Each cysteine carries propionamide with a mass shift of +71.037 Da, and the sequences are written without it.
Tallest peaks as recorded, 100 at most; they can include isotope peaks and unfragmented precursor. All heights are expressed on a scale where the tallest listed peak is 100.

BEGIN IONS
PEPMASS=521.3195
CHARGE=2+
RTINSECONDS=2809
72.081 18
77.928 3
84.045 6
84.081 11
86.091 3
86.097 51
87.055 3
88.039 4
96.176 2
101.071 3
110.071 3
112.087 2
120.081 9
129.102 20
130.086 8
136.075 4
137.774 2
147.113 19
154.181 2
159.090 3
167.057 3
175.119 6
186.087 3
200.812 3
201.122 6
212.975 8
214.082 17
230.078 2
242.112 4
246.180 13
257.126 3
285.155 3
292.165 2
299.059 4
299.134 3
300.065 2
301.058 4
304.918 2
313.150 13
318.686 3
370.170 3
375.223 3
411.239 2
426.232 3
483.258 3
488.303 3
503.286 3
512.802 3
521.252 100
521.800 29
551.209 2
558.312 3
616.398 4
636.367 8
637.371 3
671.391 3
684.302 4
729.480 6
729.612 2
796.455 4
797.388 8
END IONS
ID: (+27.99)-GQVLKLEVK (0.90)
Molecular formula: C47H84N12O14 | Precursor error: +1.4 ppm | Explained intensity: 44% | Cleavages seen: 7 of 8 | Observed mass: 1040.624 Da
Fragment annotation: V immonium at 72.081; E-H2O immonium at 84.045; K-NH3 immonium at 84.081; L/I immonium at 86.097; Q immonium at 101.071; y1-H2O+ at 129.102; y1-NH3+ at 130.086; y1+ at 147.113; a2+ at 186.087; b2+ at 214.082; y2+ at 246.180; a3+ at 285.155; b3+ at 313.150; y3+ at 375.223; b4+ at 426.232; y4+ at 488.303; p-NH3++ at 512.802; y5+ at 616.398; y6+ at 729.480; b7+ at 796.455

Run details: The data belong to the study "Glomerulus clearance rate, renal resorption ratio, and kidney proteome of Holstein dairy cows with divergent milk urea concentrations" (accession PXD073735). The sample was obtained from Bos taurus. The sample: strain: German Holstein; material: kidney cortex and medulla; medium: total mixed ration, 15% crude protein. The protease here was trypsin. Note that the instrument was Q Exactive HF.